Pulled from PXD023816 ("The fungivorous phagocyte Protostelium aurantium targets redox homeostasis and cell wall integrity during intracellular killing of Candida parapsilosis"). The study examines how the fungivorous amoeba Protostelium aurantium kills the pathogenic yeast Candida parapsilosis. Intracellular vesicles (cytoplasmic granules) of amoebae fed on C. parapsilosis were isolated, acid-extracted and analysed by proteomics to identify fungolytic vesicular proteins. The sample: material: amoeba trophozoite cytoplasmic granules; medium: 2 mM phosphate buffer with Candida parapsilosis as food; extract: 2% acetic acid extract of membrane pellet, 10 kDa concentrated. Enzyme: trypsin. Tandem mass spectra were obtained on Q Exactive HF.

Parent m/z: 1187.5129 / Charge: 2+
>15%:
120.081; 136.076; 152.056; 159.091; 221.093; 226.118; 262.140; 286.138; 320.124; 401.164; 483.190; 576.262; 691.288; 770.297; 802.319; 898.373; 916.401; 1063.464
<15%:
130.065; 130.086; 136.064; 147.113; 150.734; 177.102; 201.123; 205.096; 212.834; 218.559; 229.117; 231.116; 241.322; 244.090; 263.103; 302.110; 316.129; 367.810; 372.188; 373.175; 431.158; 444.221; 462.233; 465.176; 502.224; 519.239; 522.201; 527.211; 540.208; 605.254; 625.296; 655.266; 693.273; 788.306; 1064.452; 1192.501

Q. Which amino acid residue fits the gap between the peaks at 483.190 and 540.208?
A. A difference of 57.018 is observed; it matches glycine (G), residue mass 57.021.

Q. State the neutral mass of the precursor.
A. Evaluating 2 × (m/z − 1.00728) gives 2373.011 Da.

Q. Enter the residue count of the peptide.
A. 20 residues in total.

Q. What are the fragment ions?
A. {"147.113": "y1 +K", "262.140": "y2 +D", "519.239": "y4 +EQ", "576.262": "y5 +G", "691.288": "y6 +D", "916.401": "y8 +PQ", "1063.464": "y9 +F", "1192.501": "y10 +E", "221.093": "b2 +YG", "483.190": "b4 +FD", "540.208": "b5 +G", "130.086": "y1-NH3", "372.188": "y3-H2O", "373.175": "y3-NH3", "802.319": "y7-NH3", "898.373": "y8-H2O", "465.176": "b4-H2O", "522.201": "b5-H2O", "177.102": "int. GF-CO", "201.123": "int. LD-CO", "205.096": "int. GF", "226.118": "int. PQ", "229.117": "int. LD", "263.103": "int. FD", "286.138": "int. DGL", "316.129": "int. WE", "320.124": "int. GFD", "401.164": "int. DGLD", "431.158": "int. DWE", "527.211": "int. PQDGE", "655.266": "int. PQDGEQ", "120.081": "Imm-F", "136.076": "Imm-Y", "159.091": "Imm-W"}

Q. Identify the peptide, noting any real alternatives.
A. {"YGFDGLDIDWEFPQDGEQDK": "confident"}